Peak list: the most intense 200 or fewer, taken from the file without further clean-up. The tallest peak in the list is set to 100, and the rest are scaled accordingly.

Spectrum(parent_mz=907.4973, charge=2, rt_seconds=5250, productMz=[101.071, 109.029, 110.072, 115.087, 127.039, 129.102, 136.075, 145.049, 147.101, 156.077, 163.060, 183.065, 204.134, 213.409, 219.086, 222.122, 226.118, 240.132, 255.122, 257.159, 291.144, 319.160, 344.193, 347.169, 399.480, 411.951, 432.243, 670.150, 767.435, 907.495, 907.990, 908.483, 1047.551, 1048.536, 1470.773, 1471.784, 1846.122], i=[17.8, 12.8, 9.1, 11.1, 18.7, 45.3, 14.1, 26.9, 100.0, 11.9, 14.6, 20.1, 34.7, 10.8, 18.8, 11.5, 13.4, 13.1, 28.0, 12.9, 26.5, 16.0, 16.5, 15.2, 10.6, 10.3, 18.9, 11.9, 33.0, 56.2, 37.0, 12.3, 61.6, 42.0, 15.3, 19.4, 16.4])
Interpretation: KQSPINVPQYQVLDGK (90%)
PTMs: none; Share of listed intensity explained: 48%; Backbone bonds with an ion: 6 of 15; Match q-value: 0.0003; Source protein: Carbonic anhydrase 1 (CAH1, P20507); Protein positions: 66-81; Measured neutral mass: 1812.980 Da
Ions assigned:
| m/z | ion |
|---|---|
| 101.071 | imm(Q) |
| 129.102 | y1-18 |
| 136.075 | imm(Y) |
| 204.134 | y2 |
| 240.132 | b2-17 |
| 257.159 | b2 |
| 319.160 | y3 |
| 344.193 | b3 |
| 432.243 | y4 |
| 767.435 | b7 |
| 907.495 | precursor^2 |
| 907.990 | precursor^2+i |
| 1047.551 | y9 |
| 1470.773 | y13 |
| 1471.784 | y13+i |

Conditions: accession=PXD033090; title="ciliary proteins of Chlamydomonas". Species of origin: Chlamydomonas reinhardtii. Recorded for this sample: strain: 21gr (CC-1690, mt+); genotype: wild type; material: cilia. enzyme=trypsin. Note that the data were acquired on Q Exactive HF with HCD fragmentation.